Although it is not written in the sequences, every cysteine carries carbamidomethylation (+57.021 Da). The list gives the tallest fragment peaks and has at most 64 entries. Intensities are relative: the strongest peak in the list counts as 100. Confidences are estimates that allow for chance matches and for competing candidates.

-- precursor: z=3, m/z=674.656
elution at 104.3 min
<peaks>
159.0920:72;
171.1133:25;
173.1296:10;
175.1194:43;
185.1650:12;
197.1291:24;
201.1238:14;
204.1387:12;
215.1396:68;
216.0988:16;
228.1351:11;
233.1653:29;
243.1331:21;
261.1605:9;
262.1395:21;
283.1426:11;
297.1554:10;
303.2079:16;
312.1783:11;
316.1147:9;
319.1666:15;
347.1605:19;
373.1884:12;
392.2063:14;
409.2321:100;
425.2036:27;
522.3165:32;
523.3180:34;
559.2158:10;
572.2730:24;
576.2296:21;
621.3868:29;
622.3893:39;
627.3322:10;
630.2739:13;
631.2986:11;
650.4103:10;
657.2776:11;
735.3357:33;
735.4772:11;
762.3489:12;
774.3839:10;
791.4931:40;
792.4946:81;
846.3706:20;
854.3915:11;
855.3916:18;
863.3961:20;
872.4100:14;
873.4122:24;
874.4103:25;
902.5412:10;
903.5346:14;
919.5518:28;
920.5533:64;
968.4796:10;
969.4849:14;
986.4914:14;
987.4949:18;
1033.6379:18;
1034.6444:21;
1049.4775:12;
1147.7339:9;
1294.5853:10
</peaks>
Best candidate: EIVN[Deamidated]GITSGTWQYFYDK
Reliability: 95%
Could also be: none in contention
Mods: deamidation on N4
Theoretical neutral mass: 2020.9418 Da
Share of listed intensity explained: 23%
Cleavages seen: 9 of 16
Precursor neutral mass: 2020.946 Da
Order not fixed by the main ion series: E1-I2, V3-I6, S8-T10, D16-K17
What each peak is: imm W (159.0920), a2 (215.1396), y5 (735.3357), y3 (425.2036), y4 (572.2730), y2 (262.1395), b2 (243.1331), y6 (863.3961), y6-17 (846.3706), y7 (1049.4775), y10 (1294.5853), b6 (627.3322)

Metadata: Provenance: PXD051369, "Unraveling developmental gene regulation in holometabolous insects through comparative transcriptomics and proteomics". The material is from Bombyx mori. Sample details: material: whole animal; time: pupa, day 3 post-pupation; stage: pupa. Proteins were digested with trypsin. Instrument = Orbitrap Exploris 480; fragmentation = HCD.